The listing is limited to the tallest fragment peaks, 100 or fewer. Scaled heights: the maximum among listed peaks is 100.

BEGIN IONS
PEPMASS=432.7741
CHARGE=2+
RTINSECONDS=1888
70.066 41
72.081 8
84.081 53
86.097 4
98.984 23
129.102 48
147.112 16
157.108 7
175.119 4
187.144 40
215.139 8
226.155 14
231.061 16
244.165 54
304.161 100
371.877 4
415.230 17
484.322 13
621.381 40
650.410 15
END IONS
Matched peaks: P immonium at 70.066 | K-NH3 immonium at 84.081 | L/I immonium at 86.097 | y1-H2O at 129.102 | y1 at 147.112 | a2 at 187.144 | b2 at 215.139 | y2-H2O at 226.155 | y2 at 244.165 | b4 at 484.322 | b5 at 621.381 | y5 at 650.410
Candidate sequences:
  TLLRHPK: high, 85%
Mods: none
Chemical formula: C39H69N13O9
Matched intensity: 66%
Backbone bonds with an ion: 4 of 6
Species: Pseudomonas putida
Measured neutral mass: 863.534 Da
Order not fixed by the main ion series: T1-L2, L3-R4

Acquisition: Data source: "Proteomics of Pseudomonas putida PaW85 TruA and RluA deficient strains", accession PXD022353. Species sampled: Pseudomonas putida KT2440. The sample: strain: PaW85 (KT2440 isogenic); material: whole cells; genotype: wild type; medium: M9 glucose + casamino acids; time: mid-log phase. The digesting enzyme was trypsin. For these measurements the instrument was LTQ Orbitrap XL.